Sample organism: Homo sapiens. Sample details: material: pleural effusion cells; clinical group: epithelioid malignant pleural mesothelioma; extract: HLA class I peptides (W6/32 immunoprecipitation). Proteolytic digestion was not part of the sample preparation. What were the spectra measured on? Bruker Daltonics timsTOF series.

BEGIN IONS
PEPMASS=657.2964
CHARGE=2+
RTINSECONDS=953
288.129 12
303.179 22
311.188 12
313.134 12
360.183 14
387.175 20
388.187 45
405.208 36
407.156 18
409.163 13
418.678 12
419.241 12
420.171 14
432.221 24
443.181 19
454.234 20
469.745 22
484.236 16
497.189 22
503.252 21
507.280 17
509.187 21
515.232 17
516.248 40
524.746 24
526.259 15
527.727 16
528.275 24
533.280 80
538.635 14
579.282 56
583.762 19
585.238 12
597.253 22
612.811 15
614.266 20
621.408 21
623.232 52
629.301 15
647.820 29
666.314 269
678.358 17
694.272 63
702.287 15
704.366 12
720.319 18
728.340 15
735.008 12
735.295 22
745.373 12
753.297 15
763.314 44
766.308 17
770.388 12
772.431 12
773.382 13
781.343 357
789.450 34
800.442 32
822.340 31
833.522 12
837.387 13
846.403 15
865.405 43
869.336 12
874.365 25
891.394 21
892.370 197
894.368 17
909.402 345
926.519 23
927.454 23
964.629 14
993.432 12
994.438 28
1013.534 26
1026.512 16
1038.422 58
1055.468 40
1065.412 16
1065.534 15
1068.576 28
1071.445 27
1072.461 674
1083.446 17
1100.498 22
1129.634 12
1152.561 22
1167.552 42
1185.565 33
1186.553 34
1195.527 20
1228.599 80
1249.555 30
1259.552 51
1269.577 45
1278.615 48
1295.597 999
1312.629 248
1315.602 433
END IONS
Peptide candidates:
#1 QIYQDSFEQR	very likely, 90%
Elemental formula: C57H84N16O20; Precursor error: -20.2 ppm; Explained intensity: 42%; Protein match: Cullin-4B (CUL4B, Q13620); Location: 379-388; Protein's organism: Homo sapiens; Order not shown by the fragments: Q9-R10
Peak identities: y(8) 1072.461 | y(6) 781.343 | y(7) 909.402 | y(5) 666.314 | y(7)-NH3 892.370 | b(4) 533.280 | y(4) 579.282 | b(3)-NH3 388.187 | y(6)-H2O 763.314 | y(9)-H2O 1167.552 | y(8)-NH3 1055.468 | b(4)-NH3 516.248 | b(3) 405.208 | y(9) iso1 1186.553 | y(9) 1185.565 | b(8)-NH3 994.438 | y(3) 432.221 | y(2) 303.179 | y(7)-H2O 891.394 | int YQD 407.156 | y(8)-H2O++ 527.727 | b(8)-H2O 993.432